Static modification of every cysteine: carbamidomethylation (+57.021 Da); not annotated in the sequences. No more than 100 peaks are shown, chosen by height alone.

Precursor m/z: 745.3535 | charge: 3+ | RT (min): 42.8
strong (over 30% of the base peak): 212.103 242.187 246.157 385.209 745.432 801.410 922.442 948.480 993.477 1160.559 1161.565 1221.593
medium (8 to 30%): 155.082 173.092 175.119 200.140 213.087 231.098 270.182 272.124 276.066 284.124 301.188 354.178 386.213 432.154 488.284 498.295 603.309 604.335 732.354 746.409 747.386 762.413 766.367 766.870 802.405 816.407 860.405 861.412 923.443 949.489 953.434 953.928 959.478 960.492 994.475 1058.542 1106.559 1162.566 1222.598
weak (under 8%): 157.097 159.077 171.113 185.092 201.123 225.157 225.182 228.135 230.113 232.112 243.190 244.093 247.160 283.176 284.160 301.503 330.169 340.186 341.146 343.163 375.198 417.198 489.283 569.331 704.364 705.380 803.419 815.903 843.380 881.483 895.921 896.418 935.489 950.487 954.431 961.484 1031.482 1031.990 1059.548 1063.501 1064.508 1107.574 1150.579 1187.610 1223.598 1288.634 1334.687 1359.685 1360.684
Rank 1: ATGVDCVGDAKPDFPTDLEAR (very high, 99%)
Formula: C94H148N26O35S
Calculated monoisotopic mass: 2233.0321 Da
Intensity explained: 44%
Bond coverage: 18 of 20
From protein: ABC transporter substrate-binding protein (OGH68_23870, A0ABY6IDD0)
Location: 406-426
Measured neutral mass: 2233.039 Da
Assignments:
1160.559 → y10
1161.565 → y10 13C
948.480 → y8
246.157 → y2
801.410 → y7
212.103 → b3-H2O
488.284 → y4
949.489 → y8 13C
175.119 → y1
173.092 → b2
1162.566 → y10 13C2
155.082 → b2-H2O
603.309 → y5
816.407 → y15++ 13C
272.124 → int(GVD)
432.154 → int(GVDC)
766.870 → y14++ 13C
953.434 → y17++
953.928 → y17++ 13C
766.367 → y14++
895.921 → y16++
375.198 → y3
230.113 → b3
1031.990 → y19++ 13C
1288.634 → y11
704.364 → y6
1359.685 → y12
1031.482 → y19++
1360.684 → y12 13C
954.431 → y17++ 13C2
343.163 → int(VGDA)
950.487 → y8 13C2
815.903 → y15++
489.283 → y4 13C
244.093 → int(GDA)
896.418 → y16++ 13C
1064.508 → y9 13C
1063.501 → y9
247.160 → y2 13C
Likely interfering peptide: LSTEVVQEVEEAR, 2+, precursor 744.88. Ions: b2 201.123, y6 732.354, y7 860.405, y8 959.478, y9 1058.542

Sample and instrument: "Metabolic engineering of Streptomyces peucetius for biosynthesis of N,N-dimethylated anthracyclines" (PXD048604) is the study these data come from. Material from Streptomyces peucetius subsp. caesius was analysed. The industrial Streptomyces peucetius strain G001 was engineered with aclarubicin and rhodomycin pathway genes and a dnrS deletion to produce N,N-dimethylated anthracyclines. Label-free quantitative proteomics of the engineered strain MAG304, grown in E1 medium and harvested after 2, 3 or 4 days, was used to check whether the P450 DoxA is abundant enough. The digestion used trypsin. Instrument: Q Exactive HF (fragmentation by HCD).